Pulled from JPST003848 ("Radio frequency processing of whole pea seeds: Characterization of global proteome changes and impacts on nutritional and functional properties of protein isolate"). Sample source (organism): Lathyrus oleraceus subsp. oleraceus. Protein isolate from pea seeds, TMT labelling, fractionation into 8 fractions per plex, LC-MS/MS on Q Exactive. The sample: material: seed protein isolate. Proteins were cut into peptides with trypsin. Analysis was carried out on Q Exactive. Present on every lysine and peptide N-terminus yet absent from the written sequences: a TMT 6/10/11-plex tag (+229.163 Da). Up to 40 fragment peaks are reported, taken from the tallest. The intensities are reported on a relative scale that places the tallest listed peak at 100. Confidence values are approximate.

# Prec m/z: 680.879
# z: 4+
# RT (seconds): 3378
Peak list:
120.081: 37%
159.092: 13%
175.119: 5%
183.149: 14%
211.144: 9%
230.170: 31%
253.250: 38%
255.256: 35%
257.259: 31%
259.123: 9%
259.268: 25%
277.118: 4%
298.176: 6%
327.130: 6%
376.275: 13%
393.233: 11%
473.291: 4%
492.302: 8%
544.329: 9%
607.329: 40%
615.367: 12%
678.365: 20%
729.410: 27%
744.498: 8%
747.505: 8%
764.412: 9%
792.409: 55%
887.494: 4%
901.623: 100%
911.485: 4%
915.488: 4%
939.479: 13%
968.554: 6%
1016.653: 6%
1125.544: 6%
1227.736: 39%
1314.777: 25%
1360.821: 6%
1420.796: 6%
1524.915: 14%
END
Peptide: YVDANFEGAPLSPNDPAKK, 99%
Mods: only the fixed ones
Elemental formula: C115[13C]12H197N26[15N]3O36
Calculated monoisotopic mass: 2719.4790 Da
Intensity explained: 65%
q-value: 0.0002
Observed mass: 2719.487 Da
Annotated peaks: 376.28 = y1+ | 901.62 = y4+ | 1016.65 = y5+ | 1227.74 = y7+ | 1314.78 = y8+ | 1524.92 = y10+ | 393.23 = b1+ | 492.30 = b2+ | 607.33 = b3+ | 678.37 = b4+ | 792.41 = b5+ | 939.48 = b6+ | 1125.54 = b8+ | 764.41 = a5+ | 911.49 = a6+ | 183.15 = int. PL-CO | 211.14 = int. PL | 277.12 = int. FE | 298.18 = int. PLS | 327.13 = int. PND | 120.08 = immonium F | 230.17 = cleaved tag